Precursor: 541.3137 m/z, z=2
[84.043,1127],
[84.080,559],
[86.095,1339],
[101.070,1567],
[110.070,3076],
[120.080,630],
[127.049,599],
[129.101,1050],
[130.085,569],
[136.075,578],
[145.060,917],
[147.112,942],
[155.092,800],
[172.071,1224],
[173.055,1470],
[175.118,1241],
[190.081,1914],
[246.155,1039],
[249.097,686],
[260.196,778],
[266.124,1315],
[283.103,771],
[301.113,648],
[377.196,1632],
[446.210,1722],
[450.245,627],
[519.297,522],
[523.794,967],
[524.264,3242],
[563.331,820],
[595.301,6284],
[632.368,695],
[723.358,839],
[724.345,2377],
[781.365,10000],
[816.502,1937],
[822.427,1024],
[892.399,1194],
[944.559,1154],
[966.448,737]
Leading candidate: HQAIIC[Carbamidomethyl]VLK (confidence 0.99)
Formula: C48H84N14O12S | Theoretical neutral mass: 1080.6114 Da | Intensity explained: 33% | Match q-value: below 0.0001 | Protein match: Phosphodiesterase (TGME49_241880, A0A125YJG3) | Measured neutral mass: 1080.613 Da
Ion assignments: y1 147.112 | y2 260.196 | y4 519.297 | y7 816.502 | y8 944.559 | b2 266.124 | b4 450.245 | b5 563.331 | b6 723.358 | b7 822.427 | y1-H2O 129.101 | y1-NH3 130.085 | b2-NH3 249.097 | immonium Q-NH3 84.043 | immonium K-NH3 84.080 | immonium L/I 86.095 | immonium Q 101.070 | immonium H 110.070

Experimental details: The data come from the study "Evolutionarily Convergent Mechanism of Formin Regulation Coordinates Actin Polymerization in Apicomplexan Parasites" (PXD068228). Biological source: Toxoplasma gondii ME49. Digestion of the proteins employed trypsin. The peptides were measured on Orbitrap Eclipse.